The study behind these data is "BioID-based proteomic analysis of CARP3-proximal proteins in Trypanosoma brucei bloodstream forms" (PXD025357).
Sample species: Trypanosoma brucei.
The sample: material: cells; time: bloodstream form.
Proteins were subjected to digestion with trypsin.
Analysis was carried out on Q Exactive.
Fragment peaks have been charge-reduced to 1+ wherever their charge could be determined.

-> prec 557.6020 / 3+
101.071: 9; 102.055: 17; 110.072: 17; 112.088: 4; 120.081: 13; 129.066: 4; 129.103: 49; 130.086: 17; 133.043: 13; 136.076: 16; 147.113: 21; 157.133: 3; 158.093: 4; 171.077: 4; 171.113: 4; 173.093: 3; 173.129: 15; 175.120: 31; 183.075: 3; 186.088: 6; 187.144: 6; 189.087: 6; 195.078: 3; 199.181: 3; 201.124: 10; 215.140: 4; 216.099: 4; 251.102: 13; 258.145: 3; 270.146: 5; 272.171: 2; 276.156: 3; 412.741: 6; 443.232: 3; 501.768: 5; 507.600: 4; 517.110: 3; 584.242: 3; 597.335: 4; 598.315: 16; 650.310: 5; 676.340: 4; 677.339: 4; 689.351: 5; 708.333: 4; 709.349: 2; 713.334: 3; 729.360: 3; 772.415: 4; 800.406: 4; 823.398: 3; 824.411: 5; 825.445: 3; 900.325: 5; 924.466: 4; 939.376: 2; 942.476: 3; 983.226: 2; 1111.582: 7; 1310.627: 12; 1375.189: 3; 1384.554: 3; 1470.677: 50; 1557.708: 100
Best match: ISC(+57.02)DQQDRAPPLDR (firm, 99%)
Modified residues: carbamidomethylation on C3 | Molecular formula: C67H111N23O25S | Calculated monoisotopic mass: 1669.7842 Da | Mass error: -0.0 ppm | Intensity explained: 43% | Cleavages seen: 6 of 13 | From protein: Uncharacterized protein (Tb11.03.0530, Q387J6) | Location: 230-243 | Measured neutral mass: 1669.784 Da | Residues whose order the peaks leave open: C3-D4, Q5-D7, R8-A9, P10-D13
Peak assignments: 101.071 imm Q; 112.088 imm R-NH3; 133.043 imm C(cam); 158.093 y1-NH3; 173.129 a2; 175.120 y1; 201.124 b2; 412.741 y7++; 597.335 y5; 598.315 y10++; 1470.677 y12; 1557.708 y13